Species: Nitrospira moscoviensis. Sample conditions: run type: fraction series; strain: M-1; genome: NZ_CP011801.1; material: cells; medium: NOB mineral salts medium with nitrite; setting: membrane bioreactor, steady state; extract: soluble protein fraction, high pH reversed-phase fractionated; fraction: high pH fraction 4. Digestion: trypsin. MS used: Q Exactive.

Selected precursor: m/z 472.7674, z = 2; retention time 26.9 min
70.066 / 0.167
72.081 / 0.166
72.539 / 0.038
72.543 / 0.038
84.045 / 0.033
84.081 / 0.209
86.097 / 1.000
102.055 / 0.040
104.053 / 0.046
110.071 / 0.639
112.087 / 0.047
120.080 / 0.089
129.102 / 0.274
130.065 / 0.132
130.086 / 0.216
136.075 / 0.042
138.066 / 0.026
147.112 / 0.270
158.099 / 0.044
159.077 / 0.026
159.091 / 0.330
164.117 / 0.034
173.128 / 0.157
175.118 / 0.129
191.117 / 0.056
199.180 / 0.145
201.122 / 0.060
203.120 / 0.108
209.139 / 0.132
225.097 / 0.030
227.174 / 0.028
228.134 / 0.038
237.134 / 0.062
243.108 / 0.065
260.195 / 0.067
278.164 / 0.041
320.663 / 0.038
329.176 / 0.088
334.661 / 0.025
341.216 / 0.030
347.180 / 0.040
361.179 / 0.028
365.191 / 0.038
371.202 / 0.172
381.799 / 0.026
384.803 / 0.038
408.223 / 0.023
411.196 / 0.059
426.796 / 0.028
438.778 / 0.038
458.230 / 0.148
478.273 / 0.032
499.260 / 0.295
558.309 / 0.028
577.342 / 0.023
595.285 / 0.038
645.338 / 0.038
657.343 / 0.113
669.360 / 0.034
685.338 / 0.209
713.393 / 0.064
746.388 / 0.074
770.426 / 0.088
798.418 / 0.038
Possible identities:
  RVDQWLK, probability 0.70
Fragment annotation:
y1	147.112
y2	260.195
b3	371.202
b4	499.260
b5	685.338
b6	798.418
y1-H2O	129.102
y1-NH3	130.086
b5-NH3^2	334.661
a5	657.343
a6	770.426
imm. V	72.081
imm. Q-NH3	84.045
imm. K-NH3	84.081
imm. L/I	86.097
imm. R-NH3	112.087
imm. W	159.091